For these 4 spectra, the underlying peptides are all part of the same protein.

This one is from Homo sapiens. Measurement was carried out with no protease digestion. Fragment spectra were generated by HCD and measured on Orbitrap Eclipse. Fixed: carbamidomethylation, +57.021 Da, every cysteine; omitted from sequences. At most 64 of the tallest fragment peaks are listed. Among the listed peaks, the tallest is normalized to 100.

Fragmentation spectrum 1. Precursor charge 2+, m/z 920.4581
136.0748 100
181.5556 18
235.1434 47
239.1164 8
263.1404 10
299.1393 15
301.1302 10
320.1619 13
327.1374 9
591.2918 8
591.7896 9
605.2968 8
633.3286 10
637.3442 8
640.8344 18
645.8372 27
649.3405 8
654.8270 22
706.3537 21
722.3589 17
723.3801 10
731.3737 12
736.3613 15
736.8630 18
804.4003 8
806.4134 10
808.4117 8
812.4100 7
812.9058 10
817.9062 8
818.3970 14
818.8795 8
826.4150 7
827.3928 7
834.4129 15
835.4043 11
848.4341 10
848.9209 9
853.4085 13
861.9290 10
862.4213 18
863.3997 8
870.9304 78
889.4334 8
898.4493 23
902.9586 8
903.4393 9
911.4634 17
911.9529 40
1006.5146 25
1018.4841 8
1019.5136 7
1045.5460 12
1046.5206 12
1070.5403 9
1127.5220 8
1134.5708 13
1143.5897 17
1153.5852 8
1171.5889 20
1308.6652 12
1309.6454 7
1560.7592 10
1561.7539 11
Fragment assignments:
- y8, 1006.51
- y9 +Q, 1134.57
- y10²⁺ +R, 645.84
- y14²⁺, 870.93
- b2 +VY, 263.14
- b3 +G, 320.16
- b6 +TER, 706.35
- b7 +Q, 834.41
- b13²⁺, 826.42
- b14²⁺ +A, 861.93
- y13-NH3, 1560.76
- y14-NH3²⁺, 862.42
- b9-NH3, 1070.54
- b10-NH3, 1171.59
- b11-NH3²⁺, 654.83
- b12-NH3²⁺, 736.36
- b14-NH3²⁺, 853.41
- a2, 235.14
- a7, 806.41
- precursor-H2O²⁺, 911.46
- precursor-NH3²⁺, 911.95
- internal TH, 239.12
- internal YY-CO, 299.14
- internal HY, 301.13
- internal YY, 327.14
- internal PRTHYY, 818.40
- immonium Y, 136.07
- b12-NH3²⁺ 13C, 736.86
- y13-NH3 13C, 1561.75
Best candidate: VYGTERQPRTHYYAV
Reliability: secure

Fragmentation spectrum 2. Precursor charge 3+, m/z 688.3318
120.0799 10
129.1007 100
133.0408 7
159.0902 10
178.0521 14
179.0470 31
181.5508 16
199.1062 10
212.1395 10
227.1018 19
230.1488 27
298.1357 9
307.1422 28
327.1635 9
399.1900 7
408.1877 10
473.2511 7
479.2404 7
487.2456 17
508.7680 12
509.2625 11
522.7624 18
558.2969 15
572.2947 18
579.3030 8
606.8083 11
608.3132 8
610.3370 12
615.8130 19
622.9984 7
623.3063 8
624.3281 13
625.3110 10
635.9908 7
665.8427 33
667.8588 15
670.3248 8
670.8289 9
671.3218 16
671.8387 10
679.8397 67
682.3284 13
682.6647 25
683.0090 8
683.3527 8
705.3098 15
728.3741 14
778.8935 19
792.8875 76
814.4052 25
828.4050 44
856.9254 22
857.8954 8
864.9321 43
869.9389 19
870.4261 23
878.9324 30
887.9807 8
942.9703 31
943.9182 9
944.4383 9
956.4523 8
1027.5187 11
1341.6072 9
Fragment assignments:
- y1 +C, 179.05
- y2 +K, 307.14
- y3 +T, 408.19
- y6 +PEA, 705.31
- b7²⁺, 487.25
- b8²⁺ +A, 522.76
- b9²⁺ +V, 572.29
- b10²⁺ +S, 615.81
- b11²⁺ +Q, 679.84
- b12²⁺ +P, 728.37
- b13²⁺ +E, 792.89
- b14²⁺ +A, 828.41
- b15²⁺ +T, 878.93
- b16²⁺ +K, 942.97
- b5-NH3, 610.34
- b7-NH3, 956.45
- b10-H2O²⁺, 606.81
- b11-H2O²⁺, 670.83
- b11-NH3²⁺, 671.32
- b15-H2O²⁺, 869.94
- b15-NH3²⁺, 870.43
- precursor-H2O³⁺, 682.33
- precursor-NH3³⁺, 682.66
- internal PE-CO, 199.11
- internal TK-H2O, 212.14
- internal PE, 227.10
- internal TK, 230.15
- internal PEAT, 399.19
- immonium W, 159.09
Best candidate: RRSVQWCAVSQPEATKC
Reliability: secure

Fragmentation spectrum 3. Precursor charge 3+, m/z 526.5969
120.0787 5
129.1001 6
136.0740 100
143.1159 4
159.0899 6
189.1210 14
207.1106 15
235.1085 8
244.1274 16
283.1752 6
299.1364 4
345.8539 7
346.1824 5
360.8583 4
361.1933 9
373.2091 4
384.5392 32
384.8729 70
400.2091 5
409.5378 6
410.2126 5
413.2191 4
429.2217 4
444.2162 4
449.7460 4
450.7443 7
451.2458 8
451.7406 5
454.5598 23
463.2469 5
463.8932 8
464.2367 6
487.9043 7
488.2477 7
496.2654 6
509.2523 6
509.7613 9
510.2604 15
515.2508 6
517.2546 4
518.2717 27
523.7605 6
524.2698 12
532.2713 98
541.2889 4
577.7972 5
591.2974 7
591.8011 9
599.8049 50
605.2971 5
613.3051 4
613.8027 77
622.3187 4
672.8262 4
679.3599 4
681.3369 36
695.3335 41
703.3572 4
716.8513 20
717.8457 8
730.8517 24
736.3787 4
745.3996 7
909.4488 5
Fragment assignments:
- y2 +AV, 189.12
- y4 +YY, 515.25
- y7 +RTH, 909.45
- b4, 444.22
- b7²⁺ +QPR, 413.22
- b9²⁺ +TH, 532.27
- b10²⁺ +Y, 613.80
- b11²⁺ +Y, 695.33
- b12²⁺ +A, 730.85
- b9-NH3²⁺, 523.76
- b10-NH3²⁺, 605.30
- internal YA-CO, 207.11
- internal YA, 235.11
- immonium Y, 136.07
Best candidate: GTERQPRTHYYAV
Reliability: secure

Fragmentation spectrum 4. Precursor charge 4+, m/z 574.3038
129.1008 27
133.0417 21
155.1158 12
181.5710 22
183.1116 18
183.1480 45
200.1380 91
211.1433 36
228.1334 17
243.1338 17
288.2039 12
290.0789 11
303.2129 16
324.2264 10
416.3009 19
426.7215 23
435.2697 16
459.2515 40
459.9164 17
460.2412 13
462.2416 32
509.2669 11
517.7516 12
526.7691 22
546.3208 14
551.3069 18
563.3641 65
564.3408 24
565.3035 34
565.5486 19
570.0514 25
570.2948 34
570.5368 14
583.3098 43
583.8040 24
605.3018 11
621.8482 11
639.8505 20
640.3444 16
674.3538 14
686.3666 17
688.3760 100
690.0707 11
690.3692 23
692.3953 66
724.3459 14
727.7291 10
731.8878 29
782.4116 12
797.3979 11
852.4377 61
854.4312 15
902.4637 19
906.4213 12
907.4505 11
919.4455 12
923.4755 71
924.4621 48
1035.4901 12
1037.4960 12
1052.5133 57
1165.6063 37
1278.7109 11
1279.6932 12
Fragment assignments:
- y2 +RK, 303.21
- y3 +L, 416.30
- y4 +F, 563.36
- y5 +E, 692.40
- y6 +C, 852.44
- y6²⁺, 426.72
- y7 +A, 923.48
- y7²⁺, 462.24
- y8 +E, 1052.51
- y8²⁺, 526.77
- y9 +L, 1165.61
- y9²⁺, 583.31
- y10²⁺ +L, 639.85
- y11²⁺ +P, 688.38
- y11³⁺, 459.25
- y12²⁺ +S, 731.89
- y13²⁺ +T, 782.41
- b2 +NL, 228.13
- b8²⁺, 460.24
- b10²⁺ +PL, 565.30
- b11²⁺ +L, 621.85
- b12²⁺ +E, 686.37
- y1-H2O, 129.10
- y8-NH3, 1035.49
- y8-H2O²⁺, 517.75
- a2, 200.14
- precursor-NH3⁴⁺, 570.05
- internal PL-CO, 183.15
- internal PL, 211.14
- internal LE, 243.13
- internal CE, 290.08
- internal PLL, 324.23
- immonium C(cam), 133.04
Best candidate: NLKKCSTSPLLEACEFLRK
Reliability: secure

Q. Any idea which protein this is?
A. Lactotransferrin (LTF, P02788).

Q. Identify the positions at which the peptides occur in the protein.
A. RRSVQWCAVSQPEATKC (22-38), VYGTERQPRTHYYAV (100-114), GTERQPRTHYYAV (102-114), NLKKCSTSPLLEACEFLRK (692-710).

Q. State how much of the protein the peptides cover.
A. They account for 51 of the protein's 710 residues (7%).